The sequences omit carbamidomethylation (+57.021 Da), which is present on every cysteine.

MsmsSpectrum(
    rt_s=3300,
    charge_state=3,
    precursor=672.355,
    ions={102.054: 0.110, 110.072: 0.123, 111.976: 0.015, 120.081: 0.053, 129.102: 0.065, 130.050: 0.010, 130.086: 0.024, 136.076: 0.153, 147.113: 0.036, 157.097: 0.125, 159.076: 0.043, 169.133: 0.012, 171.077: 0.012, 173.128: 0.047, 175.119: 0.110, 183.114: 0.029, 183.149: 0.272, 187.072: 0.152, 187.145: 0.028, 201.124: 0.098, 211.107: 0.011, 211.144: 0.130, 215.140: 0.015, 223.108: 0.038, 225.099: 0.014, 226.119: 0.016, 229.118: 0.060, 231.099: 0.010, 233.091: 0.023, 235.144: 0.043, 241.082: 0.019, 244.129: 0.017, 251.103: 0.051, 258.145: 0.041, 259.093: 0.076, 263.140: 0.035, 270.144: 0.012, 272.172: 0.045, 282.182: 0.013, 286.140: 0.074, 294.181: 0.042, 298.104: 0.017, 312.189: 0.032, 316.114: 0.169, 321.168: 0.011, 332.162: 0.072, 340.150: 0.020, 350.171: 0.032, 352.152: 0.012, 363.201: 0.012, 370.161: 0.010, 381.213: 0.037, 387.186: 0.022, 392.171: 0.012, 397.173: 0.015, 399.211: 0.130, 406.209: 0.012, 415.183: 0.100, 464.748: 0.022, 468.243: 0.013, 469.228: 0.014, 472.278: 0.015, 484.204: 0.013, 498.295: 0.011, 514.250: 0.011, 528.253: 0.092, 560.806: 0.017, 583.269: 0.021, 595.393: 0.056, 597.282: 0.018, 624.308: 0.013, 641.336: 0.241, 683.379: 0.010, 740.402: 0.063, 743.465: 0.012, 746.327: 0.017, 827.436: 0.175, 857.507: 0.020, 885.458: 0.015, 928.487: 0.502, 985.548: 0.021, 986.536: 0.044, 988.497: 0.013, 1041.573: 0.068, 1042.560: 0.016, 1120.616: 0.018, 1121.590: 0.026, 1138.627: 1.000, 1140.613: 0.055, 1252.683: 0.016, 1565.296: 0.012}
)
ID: VGEEVYSIPITSVIESHR
Confidence: 99%
Formula: C89H143N23O30
Monoisotopic mass: 2014.0371 Da
Share of listed intensity explained: 85%
Backbone bonds with an ion: 13 of 17
Precursor neutral mass: 2014.043 Da
What each peak is: y10 at 1138.627, y8 at 928.487, internal-IP-CO at 183.149, y5 at 641.336, y7 at 827.436, internal-GEE at 316.114, imm. Y at 136.076, internal-GE at 187.072, y3 at 399.211, internal-IP at 211.144, b2 at 157.097, imm. H at 110.072, y1 at 175.119, imm. E at 102.054, b4 at 415.183, internal-SI at 201.124, y4 at 528.253, internal-EE at 259.093, b3 at 286.140, internal-VYS-H2O at 332.162, y9 at 1041.573, a2 at 129.102, y6 at 740.402, internal-EV at 229.118, internal-YS at 251.103, internal-SI-CO at 173.128, internal-VY-CO at 235.144, internal-GE-CO at 159.076, a3 at 258.145, internal-YS-CO at 223.108, internal-VY at 263.140, internal-VYS at 350.171, internal-SI-H2O at 183.114, internal-IT-CO at 187.145, y10-NH3 at 1121.590, internal-YS-H2O at 233.091, y8²⁺ at 464.748, a4 at 387.186, internal-EE-H2O at 241.082, y10-H2O at 1120.616, y10-H2O²⁺ at 560.806, b7-H2O at 746.327, internal-GEE-H2O at 298.104, internal-IT at 215.140, b4-H2O at 397.173, internal-SH at 225.099, y5-NH3 at 624.308, y5²⁺ at 321.168, b5 at 514.250, internal-EV-H2O at 211.107, internal-PITSV at 498.295, internal-EE-CO at 231.099

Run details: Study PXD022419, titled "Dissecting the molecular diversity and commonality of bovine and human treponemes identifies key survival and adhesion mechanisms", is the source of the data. The sample: organism: Treponema pedis; material: cell pellet. Proteins were cut into peptides with trypsin. Data acquired on Q Exactive.